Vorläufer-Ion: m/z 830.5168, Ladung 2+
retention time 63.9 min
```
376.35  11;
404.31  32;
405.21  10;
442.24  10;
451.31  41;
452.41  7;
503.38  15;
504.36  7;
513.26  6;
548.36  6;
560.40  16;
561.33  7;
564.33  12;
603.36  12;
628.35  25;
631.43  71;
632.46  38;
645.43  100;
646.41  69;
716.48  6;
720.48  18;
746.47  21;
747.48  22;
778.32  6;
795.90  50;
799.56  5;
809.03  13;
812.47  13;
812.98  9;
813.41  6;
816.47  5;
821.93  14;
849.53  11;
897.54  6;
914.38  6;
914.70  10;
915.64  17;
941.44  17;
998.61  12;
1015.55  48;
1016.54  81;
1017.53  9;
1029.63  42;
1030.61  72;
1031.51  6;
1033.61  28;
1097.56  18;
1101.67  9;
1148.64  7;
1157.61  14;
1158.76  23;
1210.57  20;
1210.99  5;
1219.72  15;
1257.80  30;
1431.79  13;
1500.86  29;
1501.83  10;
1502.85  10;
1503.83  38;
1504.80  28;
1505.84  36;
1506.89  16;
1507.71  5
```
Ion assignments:
* 451.31 = y1 +K(tmtpro)
* 548.36 = y2 +P
* 645.43 = y3 +P
* 746.47 = y4 +T
* 1029.63 = y7 +PSV
* 1157.61 = y9 +GA
* 404.31 = b1 +(tmtpro)-V
* 503.38 = b2 +V
* 560.40 = b3 +G
* 631.43 = b4 +A
* 1015.55 = b8
* 915.64 = y6-NH3
* 897.54 = b7-NH3
* 376.35 = a1
* 603.36 = a4
* 405.21 = b1 iso1
* 452.41 = y1 iso1
* 561.33 = b3 iso1
* 632.46 = b4 iso1
First choice: (tmtpro)-VVGAPSVTPPK(tmtpro)
Confidence in the match: 99%
Chemical formula: C64[13C]14H132N14[15N]4O20 | Theoretical neutral mass: 1659.0216 Da | Bond coverage: 8 of 10 | Protein: Neutral metalloproteinase (KY5_2644, A0A291Q7R8) | Species: Streptomyces formicae | Observed mass: 1659.019 Da | Residues whose order the peaks leave open: P5-V7

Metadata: Sample species: Streptomyces formicae. Protease for the digest: trypsin. Acquisition details: instrument Orbitrap Eclipse, fragmentation CID. Low-resolution MS/MS; allow 0.5 m/z on fragment masses.